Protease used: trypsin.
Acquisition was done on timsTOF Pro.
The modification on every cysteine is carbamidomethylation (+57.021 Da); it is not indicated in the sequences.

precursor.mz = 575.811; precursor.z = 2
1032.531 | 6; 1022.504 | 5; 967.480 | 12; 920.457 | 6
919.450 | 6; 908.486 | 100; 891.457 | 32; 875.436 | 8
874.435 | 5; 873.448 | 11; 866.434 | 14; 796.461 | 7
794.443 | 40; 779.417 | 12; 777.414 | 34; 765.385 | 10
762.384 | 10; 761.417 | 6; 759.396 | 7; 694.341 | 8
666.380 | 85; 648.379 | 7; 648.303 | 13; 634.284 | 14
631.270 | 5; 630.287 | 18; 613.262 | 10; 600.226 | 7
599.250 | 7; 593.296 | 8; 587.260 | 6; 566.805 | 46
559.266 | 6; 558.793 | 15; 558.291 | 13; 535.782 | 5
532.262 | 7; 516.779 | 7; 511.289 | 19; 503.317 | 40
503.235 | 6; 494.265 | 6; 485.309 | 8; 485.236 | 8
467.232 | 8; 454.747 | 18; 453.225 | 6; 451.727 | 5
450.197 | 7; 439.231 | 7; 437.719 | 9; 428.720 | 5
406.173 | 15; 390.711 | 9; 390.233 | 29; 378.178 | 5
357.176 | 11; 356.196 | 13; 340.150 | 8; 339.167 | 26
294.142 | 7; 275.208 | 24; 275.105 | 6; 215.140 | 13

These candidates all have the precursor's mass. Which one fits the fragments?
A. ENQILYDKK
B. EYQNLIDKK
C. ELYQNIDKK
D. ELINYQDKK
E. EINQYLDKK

E, EINQYLDKK.

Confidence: 0.99
Identified fragments:
| m/z | ion |
|---|---|
| 275.208 | y2 |
| 390.233 | y3 |
| 503.317 | y4 |
| 666.380 | y5 |
| 794.443 | y6 |
| 908.486 | y7 |
| 454.747 | y7(2+) |
| 511.289 | y8(2+) |
| 357.176 | b3 |
| 485.236 | b4 |
| 648.303 | b5 |
| 485.309 | y4-18 |
| 648.379 | y5-18 |
| 777.414 | y6-17 |
| 891.457 | y7-17 |
| 339.167 | b3-18 |
| 340.150 | b3-17 |
| 630.287 | b5-18 |
| 631.270 | b5-17 |
| 215.140 | a2 |
| 566.805 | p-18(2+) |
| 356.196 | int. INQ |
| 406.173 | int. NQY |